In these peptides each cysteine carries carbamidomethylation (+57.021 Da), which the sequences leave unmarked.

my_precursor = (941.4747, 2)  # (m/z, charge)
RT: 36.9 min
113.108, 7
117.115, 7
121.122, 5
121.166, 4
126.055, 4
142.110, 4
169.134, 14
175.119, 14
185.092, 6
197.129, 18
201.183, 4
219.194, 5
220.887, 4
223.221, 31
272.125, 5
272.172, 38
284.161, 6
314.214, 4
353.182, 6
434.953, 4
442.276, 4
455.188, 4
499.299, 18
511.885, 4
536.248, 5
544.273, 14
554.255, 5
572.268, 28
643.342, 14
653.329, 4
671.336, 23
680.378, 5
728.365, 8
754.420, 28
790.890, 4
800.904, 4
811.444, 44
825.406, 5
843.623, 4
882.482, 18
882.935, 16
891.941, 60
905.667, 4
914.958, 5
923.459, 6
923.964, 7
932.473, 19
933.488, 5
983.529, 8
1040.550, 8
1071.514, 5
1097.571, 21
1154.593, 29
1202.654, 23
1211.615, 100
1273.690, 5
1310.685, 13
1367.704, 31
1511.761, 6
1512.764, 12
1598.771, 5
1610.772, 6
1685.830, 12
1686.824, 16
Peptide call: VPSSGSGVGGGGTAGPGTGGLPR
How sure: 0.99
Modified residues: none | Chemical formula: C77H128N26O29 | Precursor error: +0.4 ppm | Explained intensity: 80% | Backbone bonds with an ion: 18 of 22 | From protein: Mitochondrial import receptor subunit TOM70 (TOMM70, O94826) | Residues: 16-38 | Organism: Homo sapiens | Precursor neutral mass: 1880.935 Da | Residues the ladder does not order: G5-S6, P16-T18, G20-L21
Assignments: 1211.615: y15, 891.941: y22²⁺, 811.444: y9, 272.172: y2, 1367.704: y17, 1154.593: y14, 754.420: y8, 572.268: b7, 671.336: b8, 1097.571: y13, 932.473: prec-H2O²⁺, 197.129: b2, 882.482: y10, 499.299: y5, 882.935: y22-H2O²⁺, 1686.824: y21+i, 643.342: a8, 169.134: a2, 544.273: a7, 175.119: y1, 1310.685: y16, 1685.830: y21, 1512.764: y19+i, 1040.550: y12, 983.529: y11, 728.365: b9, 1511.761: y19, 185.092: int PS, 284.161: b3, 1610.772: b21, 353.182: b4-H2O, 554.255: b7-H2O, 272.125: int PSS, 1071.514: b14, 442.276: y4, 790.890: y20-H2O²⁺, 653.329: b8-H2O

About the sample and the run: The sample material stems from Homo sapiens. MS/MS fragmentation: HCD.